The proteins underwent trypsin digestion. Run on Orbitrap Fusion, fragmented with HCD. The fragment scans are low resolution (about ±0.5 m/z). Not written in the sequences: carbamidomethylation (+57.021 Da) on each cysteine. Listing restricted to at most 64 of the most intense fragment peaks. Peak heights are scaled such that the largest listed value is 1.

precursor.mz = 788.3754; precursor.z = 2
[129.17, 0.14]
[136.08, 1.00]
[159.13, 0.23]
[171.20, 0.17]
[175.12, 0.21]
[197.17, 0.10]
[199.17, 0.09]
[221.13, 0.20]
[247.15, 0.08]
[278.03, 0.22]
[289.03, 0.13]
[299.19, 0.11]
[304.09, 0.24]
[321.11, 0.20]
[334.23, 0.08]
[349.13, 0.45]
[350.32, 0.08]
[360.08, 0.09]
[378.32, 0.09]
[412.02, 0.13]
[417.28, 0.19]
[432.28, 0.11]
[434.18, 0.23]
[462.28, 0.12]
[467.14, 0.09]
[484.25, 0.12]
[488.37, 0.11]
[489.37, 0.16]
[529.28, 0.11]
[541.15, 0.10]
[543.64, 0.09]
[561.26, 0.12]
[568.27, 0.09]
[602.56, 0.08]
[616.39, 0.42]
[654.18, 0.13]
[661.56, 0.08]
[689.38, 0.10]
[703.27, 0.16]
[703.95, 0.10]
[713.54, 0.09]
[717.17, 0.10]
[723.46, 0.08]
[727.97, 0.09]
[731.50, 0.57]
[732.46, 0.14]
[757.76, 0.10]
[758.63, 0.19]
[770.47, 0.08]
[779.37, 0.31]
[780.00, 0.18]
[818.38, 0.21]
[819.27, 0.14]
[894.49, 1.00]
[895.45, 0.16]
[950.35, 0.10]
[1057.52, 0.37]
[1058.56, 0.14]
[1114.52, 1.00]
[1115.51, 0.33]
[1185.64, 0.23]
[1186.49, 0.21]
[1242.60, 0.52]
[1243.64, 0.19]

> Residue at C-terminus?
Arginine, written R.

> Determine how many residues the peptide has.
The peptide has 14 residues.

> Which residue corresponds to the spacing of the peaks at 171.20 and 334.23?
gap=163.03; residue=tyrosine (Y); residue mass=163.06

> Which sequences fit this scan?
IGYGAGYYDQAIER, 0.99

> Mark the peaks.
175.12 y(1) +R
304.09 y(2) +E
417.28 y(3) +I
488.37 y(4) +A
616.39 y(5) +Q
731.50 y(6) +D
894.49 y(7) +Y
1057.52 y(8) +Y
529.28 y(8)++
1114.52 y(9) +G
1185.64 y(10) +A
1242.60 y(11) +G
171.20 b(2) +IG
334.23 b(3) +Y
462.28 b(5) +GA
434.18 a(5)
779.37 precursor-H2O++
136.08 immonium Y
732.46 y(6) isotope
895.45 y(7) isotope
1058.56 y(8) isotope
1115.51 y(9) isotope
1186.49 y(10) isotope
1243.64 y(11) isotope

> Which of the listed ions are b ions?
b2, b3 and b5.

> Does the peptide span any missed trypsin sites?
Missed sites: 0.